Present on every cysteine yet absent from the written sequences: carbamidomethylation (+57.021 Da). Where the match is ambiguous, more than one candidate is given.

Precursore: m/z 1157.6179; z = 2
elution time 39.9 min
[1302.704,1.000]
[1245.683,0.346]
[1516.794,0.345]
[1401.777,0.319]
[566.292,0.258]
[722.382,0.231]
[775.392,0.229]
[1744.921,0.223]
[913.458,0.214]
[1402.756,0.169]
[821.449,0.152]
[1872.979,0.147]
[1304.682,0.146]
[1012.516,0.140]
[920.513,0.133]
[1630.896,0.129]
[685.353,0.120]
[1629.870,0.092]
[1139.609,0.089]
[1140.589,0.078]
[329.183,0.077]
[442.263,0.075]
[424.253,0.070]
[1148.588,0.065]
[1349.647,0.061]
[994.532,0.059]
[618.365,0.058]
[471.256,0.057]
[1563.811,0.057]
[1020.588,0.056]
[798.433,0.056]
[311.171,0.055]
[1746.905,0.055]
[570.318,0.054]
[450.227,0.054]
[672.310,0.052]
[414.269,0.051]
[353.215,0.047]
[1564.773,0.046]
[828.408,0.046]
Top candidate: VAASLQDLDVGPEVVVGVYLDR
Confidence: confident, 99%
Modified residues: none | Calculated monoisotopic mass: 2313.2216 Da | Intensity explained: 75% | From protein: Non-ribosomal peptide synthetase (MXAN_4296, Q1D4F2) | Protein positions: 568-589 | Neutral mass: 2313.221 Da
Ion assignments: y12 (1302.704); y11 (1245.683); y14 (1516.794); y13 (1401.777); y4 (566.292); y6 (722.382); y16 (1744.921); b9 (913.458); y7 (821.449); y17 (1872.979); b10 (1012.516); y8 (920.513); b7 (685.353); y15 (1629.870); b4 (329.183); b5 (442.263); b5-H2O (424.253); b12-H2O (1148.588); b10-H2O (994.532); b8 (798.433); b4-H2O (311.171); b6 (570.318); a5 (414.269)

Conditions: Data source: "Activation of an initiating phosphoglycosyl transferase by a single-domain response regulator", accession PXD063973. The sample was prepared from Myxococcus xanthus DK 1622. Conditions of this sample: strain: DK1622 background; material: cells. The digesting enzyme was trypsin. The instrument in this experiment was Orbitrap Exploris 480; ions were fragmented by HCD.